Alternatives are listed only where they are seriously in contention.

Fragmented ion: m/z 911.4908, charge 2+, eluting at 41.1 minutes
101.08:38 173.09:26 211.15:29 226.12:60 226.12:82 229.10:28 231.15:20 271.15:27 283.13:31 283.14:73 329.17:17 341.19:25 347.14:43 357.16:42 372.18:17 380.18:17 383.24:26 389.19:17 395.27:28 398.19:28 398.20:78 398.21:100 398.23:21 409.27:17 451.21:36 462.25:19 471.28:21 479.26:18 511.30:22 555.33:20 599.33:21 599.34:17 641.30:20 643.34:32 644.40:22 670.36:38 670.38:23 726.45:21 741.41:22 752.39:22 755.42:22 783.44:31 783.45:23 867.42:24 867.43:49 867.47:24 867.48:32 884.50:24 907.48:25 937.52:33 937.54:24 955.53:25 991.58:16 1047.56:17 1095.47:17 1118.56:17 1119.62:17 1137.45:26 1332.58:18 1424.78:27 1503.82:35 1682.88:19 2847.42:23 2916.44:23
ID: ATPLLM(ox)QALPMGALPQGP (confidence 90%)
Formula: C81H136N20O23S2
Monoisotopic mass: 1820.9529 Da
Precursor error: +7.8 ppm
Explained intensity: 20%
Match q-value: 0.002
Taxon: Homo sapiens
Observed mass: 1820.967 Da
Interpreted peaks: {"b2": 173.09, "b4": 383.24, "y4": 398.20, "y5": 511.30, "b6": 643.34, "y9": 867.43, "b9-H2O": 937.52, "b9": 955.53, "b11-CH4SO": 1119.62, "b14": 1424.78, "b15-H2O": 1503.82}

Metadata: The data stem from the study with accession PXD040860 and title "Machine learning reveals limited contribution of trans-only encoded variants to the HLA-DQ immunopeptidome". This one is from Homo sapiens. The sample: run type: fraction series; strain: IHW09043; material: HLA-homozygous B lymphoblastoid cells; medium: RPMI with 15% fetal bovine serum and sodium pyruvate; extract: HLA-DQ-bound peptides (SPVL3 antibody affinity eluate); fraction: RP-HPLC fraction 25. No protease digestion was performed before the peptides were measured. Analysis was carried out on TripleTOF 5600.